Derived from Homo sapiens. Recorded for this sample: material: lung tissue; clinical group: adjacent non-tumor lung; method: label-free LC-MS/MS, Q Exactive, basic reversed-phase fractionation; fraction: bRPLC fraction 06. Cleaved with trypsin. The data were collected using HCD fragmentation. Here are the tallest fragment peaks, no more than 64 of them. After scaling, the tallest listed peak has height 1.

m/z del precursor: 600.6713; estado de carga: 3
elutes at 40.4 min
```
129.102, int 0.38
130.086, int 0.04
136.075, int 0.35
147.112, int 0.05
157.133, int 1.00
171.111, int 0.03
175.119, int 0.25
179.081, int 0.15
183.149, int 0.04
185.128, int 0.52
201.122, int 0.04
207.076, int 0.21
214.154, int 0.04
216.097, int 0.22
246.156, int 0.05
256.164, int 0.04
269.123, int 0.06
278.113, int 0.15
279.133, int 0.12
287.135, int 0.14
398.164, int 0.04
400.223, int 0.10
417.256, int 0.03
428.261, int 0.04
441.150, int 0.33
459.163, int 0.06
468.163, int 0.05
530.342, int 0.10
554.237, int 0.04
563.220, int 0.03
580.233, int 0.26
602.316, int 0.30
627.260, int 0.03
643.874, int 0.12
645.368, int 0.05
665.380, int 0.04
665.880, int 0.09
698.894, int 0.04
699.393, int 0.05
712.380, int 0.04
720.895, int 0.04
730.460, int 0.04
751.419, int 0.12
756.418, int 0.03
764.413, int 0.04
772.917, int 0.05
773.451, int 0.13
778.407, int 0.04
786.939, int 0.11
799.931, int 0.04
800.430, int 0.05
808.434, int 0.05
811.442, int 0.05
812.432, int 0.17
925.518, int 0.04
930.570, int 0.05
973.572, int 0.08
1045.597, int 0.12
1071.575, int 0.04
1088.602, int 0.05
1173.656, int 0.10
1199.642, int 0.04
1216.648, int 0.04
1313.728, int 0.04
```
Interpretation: ALASQLQDSLKDLK[Carbamyl]AR [99%]
Elemental formula: C76H134N24O26
Precursor error: +1.1 ppm
Protein: Vinculin (VCL, P18206)
Taxon: Homo sapiens
Identified fragments:
a2: 157.133
b2: 185.128
y1: 175.119
int ASQ: 287.135
y6: 773.451
y4: 530.342
y3-17: 400.223
y8: 973.572
int ASQ-18: 269.123
y9: 1088.602
y14^2: 808.434
y5: 645.368
y2: 246.156
y14-17^2+i: 800.430
y13^2: 772.917
b3: 256.164
y11^2: 665.380
y12-17^2: 720.895
y9-17: 1071.575
y14-17^2: 799.931
y10: 1216.648
y13-17^2: 764.413
y10-17: 1199.642
y3: 417.256